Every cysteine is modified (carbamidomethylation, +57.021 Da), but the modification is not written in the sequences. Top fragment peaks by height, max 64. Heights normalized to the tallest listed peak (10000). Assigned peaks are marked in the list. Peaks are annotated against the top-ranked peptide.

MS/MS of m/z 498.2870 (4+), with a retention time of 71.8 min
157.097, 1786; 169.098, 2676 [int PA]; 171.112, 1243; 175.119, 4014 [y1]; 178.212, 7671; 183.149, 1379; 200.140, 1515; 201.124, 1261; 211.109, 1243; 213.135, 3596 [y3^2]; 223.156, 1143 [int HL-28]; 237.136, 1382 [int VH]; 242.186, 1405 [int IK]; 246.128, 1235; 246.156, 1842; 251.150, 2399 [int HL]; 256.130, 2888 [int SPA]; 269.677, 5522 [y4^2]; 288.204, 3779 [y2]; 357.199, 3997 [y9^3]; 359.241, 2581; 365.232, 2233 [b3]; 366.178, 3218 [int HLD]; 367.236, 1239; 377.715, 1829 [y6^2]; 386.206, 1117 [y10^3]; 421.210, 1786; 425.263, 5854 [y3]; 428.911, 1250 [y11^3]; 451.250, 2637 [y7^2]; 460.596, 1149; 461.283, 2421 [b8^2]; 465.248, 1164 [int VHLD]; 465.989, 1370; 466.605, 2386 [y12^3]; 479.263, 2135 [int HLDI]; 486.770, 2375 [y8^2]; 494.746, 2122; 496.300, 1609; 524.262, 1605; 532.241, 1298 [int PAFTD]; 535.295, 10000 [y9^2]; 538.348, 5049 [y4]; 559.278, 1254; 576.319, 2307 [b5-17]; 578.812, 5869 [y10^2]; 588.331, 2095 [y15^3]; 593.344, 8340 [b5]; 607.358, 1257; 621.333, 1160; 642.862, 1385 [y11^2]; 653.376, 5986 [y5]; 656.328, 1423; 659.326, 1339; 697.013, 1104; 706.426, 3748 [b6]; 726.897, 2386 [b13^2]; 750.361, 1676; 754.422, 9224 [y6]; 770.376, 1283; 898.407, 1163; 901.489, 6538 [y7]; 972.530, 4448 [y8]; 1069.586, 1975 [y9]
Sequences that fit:
* KVHLDIKSPAFTDLHLR (very high)
PTMs: none; Formula: C91H148N26O24; Calculated monoisotopic mass: 1989.1160 Da; Cleavages seen: 14 of 16; Residues whose order the peaks leave open: K1-V2, L4-D5

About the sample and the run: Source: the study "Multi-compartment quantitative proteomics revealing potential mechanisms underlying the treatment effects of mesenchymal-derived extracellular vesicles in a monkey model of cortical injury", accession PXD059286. The sample was obtained from Macaca mulatta. Conditions of this sample: material: depleted plasma; health: cortical injury of primary motor cortex; time: 14 days after injury (before second infusion). For digestion, trypsin was used. Tandem mass spectra were obtained on Orbitrap Fusion Lumos by means of HCD fragmentation.